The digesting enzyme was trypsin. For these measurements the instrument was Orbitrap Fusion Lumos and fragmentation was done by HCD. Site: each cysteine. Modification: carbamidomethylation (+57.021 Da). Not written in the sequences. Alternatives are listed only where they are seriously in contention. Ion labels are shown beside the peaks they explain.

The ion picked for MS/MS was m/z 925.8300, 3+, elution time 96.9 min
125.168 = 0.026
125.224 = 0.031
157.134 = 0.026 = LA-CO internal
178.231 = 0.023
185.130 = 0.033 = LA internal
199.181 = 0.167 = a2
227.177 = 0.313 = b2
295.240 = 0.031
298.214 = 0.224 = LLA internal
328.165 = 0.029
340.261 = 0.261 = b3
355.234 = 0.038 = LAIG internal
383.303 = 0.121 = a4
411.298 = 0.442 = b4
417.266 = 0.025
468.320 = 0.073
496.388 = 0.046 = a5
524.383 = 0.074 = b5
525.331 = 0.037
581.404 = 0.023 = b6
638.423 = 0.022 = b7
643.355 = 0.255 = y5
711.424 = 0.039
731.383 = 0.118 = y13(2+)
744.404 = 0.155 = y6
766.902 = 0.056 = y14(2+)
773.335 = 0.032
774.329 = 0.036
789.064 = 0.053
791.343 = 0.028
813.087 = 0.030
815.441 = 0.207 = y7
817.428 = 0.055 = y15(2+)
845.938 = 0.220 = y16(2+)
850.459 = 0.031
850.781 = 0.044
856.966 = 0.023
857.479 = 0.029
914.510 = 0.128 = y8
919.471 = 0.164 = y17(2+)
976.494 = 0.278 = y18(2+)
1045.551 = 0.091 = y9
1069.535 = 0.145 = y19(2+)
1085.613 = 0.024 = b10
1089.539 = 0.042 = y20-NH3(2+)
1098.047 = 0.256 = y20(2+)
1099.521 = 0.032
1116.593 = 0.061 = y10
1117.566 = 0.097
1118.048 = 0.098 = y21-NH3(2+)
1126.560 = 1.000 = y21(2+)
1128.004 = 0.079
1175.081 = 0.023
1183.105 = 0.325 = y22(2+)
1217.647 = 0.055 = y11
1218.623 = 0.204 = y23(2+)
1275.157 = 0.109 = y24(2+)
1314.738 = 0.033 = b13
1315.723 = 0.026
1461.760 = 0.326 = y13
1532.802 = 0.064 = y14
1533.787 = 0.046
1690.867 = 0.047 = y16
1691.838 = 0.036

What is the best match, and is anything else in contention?
ILLAIGGWNFGTAPFTAMVATPENRK
Estimated probability: 99%
Runners-up: none